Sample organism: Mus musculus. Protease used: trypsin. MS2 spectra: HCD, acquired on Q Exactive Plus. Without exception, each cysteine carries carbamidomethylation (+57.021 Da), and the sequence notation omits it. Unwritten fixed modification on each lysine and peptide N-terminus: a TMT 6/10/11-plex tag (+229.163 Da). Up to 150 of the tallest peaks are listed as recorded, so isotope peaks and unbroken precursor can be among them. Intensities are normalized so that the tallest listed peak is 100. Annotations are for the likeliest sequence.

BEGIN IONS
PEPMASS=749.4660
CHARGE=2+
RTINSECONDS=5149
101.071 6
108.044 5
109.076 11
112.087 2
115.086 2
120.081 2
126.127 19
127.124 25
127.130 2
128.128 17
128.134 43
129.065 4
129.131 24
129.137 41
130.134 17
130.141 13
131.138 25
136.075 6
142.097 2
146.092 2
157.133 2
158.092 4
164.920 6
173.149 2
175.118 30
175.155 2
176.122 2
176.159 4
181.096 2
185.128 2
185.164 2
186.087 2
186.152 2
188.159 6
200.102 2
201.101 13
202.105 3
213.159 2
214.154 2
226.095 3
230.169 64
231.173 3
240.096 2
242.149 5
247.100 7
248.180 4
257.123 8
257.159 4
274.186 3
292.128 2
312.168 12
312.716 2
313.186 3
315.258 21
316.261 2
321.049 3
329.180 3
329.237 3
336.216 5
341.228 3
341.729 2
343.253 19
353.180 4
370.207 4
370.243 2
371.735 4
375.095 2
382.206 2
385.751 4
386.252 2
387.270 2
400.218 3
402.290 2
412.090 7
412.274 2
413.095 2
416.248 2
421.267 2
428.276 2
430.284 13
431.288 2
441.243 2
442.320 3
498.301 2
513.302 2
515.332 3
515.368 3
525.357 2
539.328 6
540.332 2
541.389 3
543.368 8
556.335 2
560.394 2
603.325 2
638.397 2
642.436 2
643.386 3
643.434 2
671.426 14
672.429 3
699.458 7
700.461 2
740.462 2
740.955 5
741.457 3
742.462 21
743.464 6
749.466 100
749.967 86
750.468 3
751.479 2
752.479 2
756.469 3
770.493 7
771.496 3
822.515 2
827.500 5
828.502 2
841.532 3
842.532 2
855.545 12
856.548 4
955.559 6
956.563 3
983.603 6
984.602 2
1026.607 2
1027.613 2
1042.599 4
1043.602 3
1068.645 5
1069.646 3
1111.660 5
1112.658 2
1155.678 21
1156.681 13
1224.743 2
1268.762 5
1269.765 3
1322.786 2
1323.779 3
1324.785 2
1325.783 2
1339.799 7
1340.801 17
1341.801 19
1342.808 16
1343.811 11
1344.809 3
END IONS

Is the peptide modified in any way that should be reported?
Negative.

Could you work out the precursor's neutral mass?
The value is 1496.917 Da, the product of (m/z − 1.00728) and 2.

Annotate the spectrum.
175.118 y1; 274.186 y2; 387.270 y3; 515.332 y4; 643.386 y5; 756.469 y6; 827.500 y7; 955.559 y8; 1068.645 y9; 1155.678 y10; 343.253 b1; 430.284 b2; 543.368 b3; 671.426 b4; 742.462 b5; 855.545 b6; 983.603 b7; 1111.660 b8; 1224.743 b9; 158.092 y1-NH3; 257.159 y2-NH3; 370.243 y3-NH3; 498.301 y4-NH3; 412.274 b2-H2O; 525.357 b3-H2O; 315.258 a1; 402.290 a2; 515.368 a3; 643.434 a4; 740.462 precursor-H2O++; 740.955 precursor-NH3++; 749.466 precursor++; 313.186 int LQA; 329.180 int SLQ; 370.207 int IQQ; 400.218 int SLQA; 441.243 int QAIQ; 101.071 immonium Q; 112.087 immonium R-NH3; 230.169 intact tag; 126.127 reporter ion; 127.124 reporter ion; 127.130 reporter ion; 128.128 reporter ion; 128.134 reporter ion; 129.131 reporter ion; 129.137 reporter ion; 130.134 reporter ion; 130.141 reporter ion; 131.138 reporter ion; 176.122 y1 13C; 231.173 intact tag 13C; 316.261 a1 13C; 431.288 b2 13C; 672.429 b4 13C; 741.457 precursor-NH3++ 13C; 743.464 b5 13C; 749.967 precursor++ 13C; 750.468 precursor++ 13C2; 828.502 y7 13C; 856.548 b6 13C; 956.563 y8 13C; 984.602 b7 13C; 1069.646 y9 13C; 1112.658 b8 13C; 1156.681 y10 13C

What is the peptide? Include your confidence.
ISLQAIQQLVR (prob. 0.99)